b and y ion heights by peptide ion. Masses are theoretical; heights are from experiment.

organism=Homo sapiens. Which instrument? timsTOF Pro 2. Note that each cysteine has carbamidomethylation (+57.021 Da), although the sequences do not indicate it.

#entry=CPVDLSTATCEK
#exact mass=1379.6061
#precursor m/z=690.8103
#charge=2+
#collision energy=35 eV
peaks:
mz = 258.091 height = 32 label = b2
mz = 276.155 height = 13 label = y2
mz = 357.159 height = 100 label = b3
mz = 436.186 height = 20 label = y3
mz = 472.186 height = 68 label = b4
mz = 537.234 height = 42 label = y4
mz = 585.270 height = 45 label = b5
mz = 608.271 height = 40 label = y5
mz = 672.302 height = 30 label = b6
mz = 709.319 height = 25 label = y6
mz = 796.351 height = 69 label = y7
mz = 909.435 height = 65 label = y8
mz = 1024.462 height = 79 label = y9
mz = 1123.530 height = 5 label = y10
mz = 1220.583 height = 25 label = y11
$$$$

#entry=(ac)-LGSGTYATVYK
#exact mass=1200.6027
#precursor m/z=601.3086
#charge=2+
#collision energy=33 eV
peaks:
mz = 310.176 height = 88 label = y2
mz = 409.245 height = 50 label = y3
mz = 510.292 height = 71 label = y4
mz = 581.329 height = 46 label = y5
mz = 744.393 height = 98 label = y6
mz = 845.440 height = 41 label = y7
mz = 902.462 height = 100 label = y8
$$$$

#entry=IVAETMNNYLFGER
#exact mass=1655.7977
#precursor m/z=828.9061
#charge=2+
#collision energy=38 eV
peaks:
mz = 213.160 height = 22 label = b2
mz = 284.197 height = 12 label = b3
mz = 361.183 height = 66 label = y3
mz = 413.239 height = 21 label = b4
mz = 508.251 height = 73 label = y4
mz = 514.287 height = 54 label = b5
mz = 621.336 height = 100 label = y5
mz = 645.328 height = 21 label = b6
mz = 759.371 height = 29 label = b7
mz = 784.399 height = 15 label = y6
mz = 873.413 height = 33 label = b8
mz = 898.442 height = 22 label = y7
mz = 1012.485 height = 13 label = y8
mz = 1143.525 height = 12 label = y9
mz = 1244.573 height = 34 label = y10
mz = 1373.615 height = 11 label = y11
mz = 1444.653 height = 32 label = y12
mz = 1543.721 height = 11 label = y13
$$$$

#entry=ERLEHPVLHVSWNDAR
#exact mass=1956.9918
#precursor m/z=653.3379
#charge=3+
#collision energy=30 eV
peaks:
mz = 246.156 height = 21 label = y2
mz = 381.698 height = 23 label = b6^2
mz = 424.206 height = 64 label = y7^2
mz = 431.233 height = 48 label = b7^2
mz = 487.775 height = 33 label = b8^2
mz = 492.736 height = 100 label = y8^2
mz = 528.278 height = 9 label = b4
mz = 549.278 height = 76 label = y9^2
mz = 556.304 height = 86 label = b9^2
mz = 605.838 height = 44 label = b10^2
mz = 647.339 height = 34 label = y11^2
mz = 649.354 height = 43 label = b11^2
mz = 661.305 height = 34 label = y5
mz = 665.337 height = 25 label = b5
mz = 748.337 height = 95 label = y6
mz = 847.406 height = 9 label = y7
mz = 856.929 height = 43 label = b14^2
mz = 861.458 height = 49 label = b7
mz = 974.542 height = 62 label = b8
mz = 984.465 height = 67 label = y8
mz = 1097.549 height = 9 label = y9
mz = 1111.601 height = 24 label = b9
$$$$

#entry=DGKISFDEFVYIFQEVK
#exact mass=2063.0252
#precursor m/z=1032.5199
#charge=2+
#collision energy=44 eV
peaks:
mz = 246.181 height = 100 label = y2
mz = 301.151 height = 76 label = b3
mz = 414.235 height = 17 label = b4
mz = 501.267 height = 74 label = b5
mz = 650.351 height = 32 label = y5
mz = 926.498 height = 46 label = y7
mz = 1025.567 height = 33 label = y8
mz = 1138.542 height = 65 label = b10
mz = 1172.635 height = 18 label = y9
mz = 1301.678 height = 21 label = y10
mz = 1650.805 height = 60 label = y13
$$$$

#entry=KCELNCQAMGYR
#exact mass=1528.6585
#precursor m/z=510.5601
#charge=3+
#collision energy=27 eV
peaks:
mz = 395.204 height = 91 label = y3
mz = 403.170 height = 9 label = b6^2
mz = 418.175 height = 56 label = b3
mz = 526.244 height = 87 label = y4
mz = 531.260 height = 10 label = b4
mz = 597.281 height = 100 label = y5
mz = 645.302 height = 21 label = b5
mz = 725.340 height = 41 label = y6
$$$$

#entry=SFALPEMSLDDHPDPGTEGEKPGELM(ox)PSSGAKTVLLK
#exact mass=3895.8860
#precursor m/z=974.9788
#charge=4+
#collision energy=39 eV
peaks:
mz = 624.355 height = 100 label = y12^2
mz = 970.423 height = 31 label = b18^2
mz = 976.481 height = 64 label = b9
mz = 979.535 height = 15 label = y19^2
mz = 1044.056 height = 48 label = y20^2
mz = 1247.703 height = 99 label = y12
mz = 1325.603 height = 68 label = b25^2
$$$$